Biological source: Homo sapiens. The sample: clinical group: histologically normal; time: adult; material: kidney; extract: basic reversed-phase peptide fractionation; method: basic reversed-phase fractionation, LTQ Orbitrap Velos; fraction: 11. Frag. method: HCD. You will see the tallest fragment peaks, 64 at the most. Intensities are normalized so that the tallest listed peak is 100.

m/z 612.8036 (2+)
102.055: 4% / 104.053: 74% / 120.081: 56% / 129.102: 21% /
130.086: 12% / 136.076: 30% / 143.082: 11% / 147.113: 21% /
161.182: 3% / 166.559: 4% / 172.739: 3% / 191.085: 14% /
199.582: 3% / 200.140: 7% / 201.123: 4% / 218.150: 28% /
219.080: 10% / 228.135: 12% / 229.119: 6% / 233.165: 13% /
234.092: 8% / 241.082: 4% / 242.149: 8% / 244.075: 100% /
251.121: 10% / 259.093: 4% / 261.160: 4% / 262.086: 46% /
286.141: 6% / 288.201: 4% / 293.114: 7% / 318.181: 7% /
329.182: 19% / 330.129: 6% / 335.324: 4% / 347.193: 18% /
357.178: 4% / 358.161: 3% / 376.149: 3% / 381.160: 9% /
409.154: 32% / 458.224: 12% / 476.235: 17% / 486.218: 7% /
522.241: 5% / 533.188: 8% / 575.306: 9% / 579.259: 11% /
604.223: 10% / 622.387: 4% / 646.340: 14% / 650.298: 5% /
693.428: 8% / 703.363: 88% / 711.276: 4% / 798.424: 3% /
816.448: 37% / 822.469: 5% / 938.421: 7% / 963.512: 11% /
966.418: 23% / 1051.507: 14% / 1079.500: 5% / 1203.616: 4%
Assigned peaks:
147.113 y1
218.150 y2
347.193 y3
476.235 y4
575.306 y5
646.340 y6
703.363 y7
816.448 y8
963.512 y9
262.086 b2
409.154 b3
522.241 b4
579.259 b5
650.298 b6
129.102 y1-H2O
130.086 y1-NH3
200.140 y2-H2O
201.123 y2-NH3
329.182 y3-H2O
458.224 y4-H2O
244.075 b2-H2O
234.092 a2
381.160 a3
228.135 int(GAV)
229.119 int(VE)
233.165 int(FL-CO)
241.082 int(EE-H2O)
242.149 int(LGA)
259.093 int(EE)
261.160 int(FL)
318.181 int(FLG)
330.129 int(EEA)
357.178 int(GAVE)
358.161 int(VEE)
102.055 imm. E
104.053 imm. M
120.081 imm. F
Matches:
1) [Carbamyl]-SMFLGAVEEAK | 0.99
Modifications: carbamylation on the N-terminus; Calculated monoisotopic mass: 1223.5856 Da; Error: +5.7 ppm; Share of listed intensity explained: 78%; Cleavages seen: 9 of 10; Organism: Homo sapiens; Measured neutral mass: 1223.593 Da; Residues the ladder does not order: S1-M2